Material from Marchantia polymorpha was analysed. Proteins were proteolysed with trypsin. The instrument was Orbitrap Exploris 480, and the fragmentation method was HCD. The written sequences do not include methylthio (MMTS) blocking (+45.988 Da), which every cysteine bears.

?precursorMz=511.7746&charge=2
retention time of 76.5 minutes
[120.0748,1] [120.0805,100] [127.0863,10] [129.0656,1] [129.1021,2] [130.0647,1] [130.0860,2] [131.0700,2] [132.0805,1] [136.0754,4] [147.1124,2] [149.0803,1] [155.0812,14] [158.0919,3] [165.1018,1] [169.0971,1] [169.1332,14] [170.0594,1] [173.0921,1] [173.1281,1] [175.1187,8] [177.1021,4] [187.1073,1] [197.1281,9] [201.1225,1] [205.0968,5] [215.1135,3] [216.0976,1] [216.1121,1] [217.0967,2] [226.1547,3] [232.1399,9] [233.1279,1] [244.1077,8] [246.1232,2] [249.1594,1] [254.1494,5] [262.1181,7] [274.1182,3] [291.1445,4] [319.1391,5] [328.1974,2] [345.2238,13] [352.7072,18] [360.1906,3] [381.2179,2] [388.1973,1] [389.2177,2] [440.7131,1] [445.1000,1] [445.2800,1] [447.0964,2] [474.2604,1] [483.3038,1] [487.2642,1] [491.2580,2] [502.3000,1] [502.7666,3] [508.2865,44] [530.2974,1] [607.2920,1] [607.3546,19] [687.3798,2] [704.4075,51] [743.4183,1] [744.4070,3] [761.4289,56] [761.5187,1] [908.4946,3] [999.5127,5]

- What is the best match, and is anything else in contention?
  GGFGPVYLGR
P(correct): 99%

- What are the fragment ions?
  Imm-F at 120.0805, int(GP-CO) at 127.0863, Imm-Y at 136.0754, int(GP) at 155.0812, y_1-NH3 at 158.0919, int(PV-CO) at 169.1332, y_1 at 175.1187, int(GF-CO) at 177.1021, int(PV) at 197.1281, int(GF) at 205.0968, y_2-NH3 at 215.1135, y_2 at 232.1399, b_3-H2O at 244.1077, int(GPV) at 254.1494, b_3 at 262.1181, a_4 at 291.1445, b_4 at 319.1391, y_3-NH3 at 328.1974, y_3 at 345.2238, y_6²⁺ at 352.7072, int(PVY) at 360.1906, y_7²⁺ at 381.2179, y_4-NH3 at 491.2580, precursor-H2O²⁺ at 502.7666, y_4 at 508.2865, int(PVYLG) at 530.2974, y_5 at 607.3546, y_6-NH3 at 687.3798, y_6 at 704.4075, y_7-NH3 at 744.4070, y_7 at 761.4289, y_8 at 908.4946

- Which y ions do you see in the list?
  y1, y2, y3, y4, y5, y6, y7 and y8.

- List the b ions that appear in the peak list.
  b3 and b4.